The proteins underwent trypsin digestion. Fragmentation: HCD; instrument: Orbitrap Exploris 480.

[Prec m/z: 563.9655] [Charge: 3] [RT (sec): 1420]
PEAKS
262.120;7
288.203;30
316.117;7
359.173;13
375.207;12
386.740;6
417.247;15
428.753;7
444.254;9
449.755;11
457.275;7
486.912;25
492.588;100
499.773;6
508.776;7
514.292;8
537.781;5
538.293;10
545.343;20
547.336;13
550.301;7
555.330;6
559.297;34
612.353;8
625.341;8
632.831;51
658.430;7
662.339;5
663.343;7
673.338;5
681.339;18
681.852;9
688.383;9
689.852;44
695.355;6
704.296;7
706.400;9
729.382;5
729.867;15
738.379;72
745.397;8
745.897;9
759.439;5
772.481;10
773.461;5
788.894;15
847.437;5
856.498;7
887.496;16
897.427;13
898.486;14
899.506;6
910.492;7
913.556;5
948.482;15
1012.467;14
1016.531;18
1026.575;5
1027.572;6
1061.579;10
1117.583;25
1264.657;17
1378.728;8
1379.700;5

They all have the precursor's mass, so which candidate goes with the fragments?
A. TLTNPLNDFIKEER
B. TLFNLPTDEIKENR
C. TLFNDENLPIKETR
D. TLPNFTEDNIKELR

The answer is TLPNFTEDNIKELR, option D. For the b and y ions, the match counts are 1 for A, 1 for B, 2 for C and 16 for D.

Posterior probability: 0.99
Explained peaks: 262.120 is internal-NF, 288.203 is y2, 359.173 is internal-PNF, 386.740 is y6++, 417.247 is y3, 444.254 is y7++, 492.588 is y12+++, 499.773 is y8-H2O++, 508.776 is y8++, 545.343 is y4, 559.297 is y9++, 632.831 is y10++, 658.430 is y5, 681.339 is y11-NH3++, 689.852 is y11++, 729.382 is y12-H2O++, 729.867 is y12-NH3++, 738.379 is y12++, 772.481 is y6, 887.496 is y7, 1016.531 is y8, 1117.583 is y9, 1264.657 is y10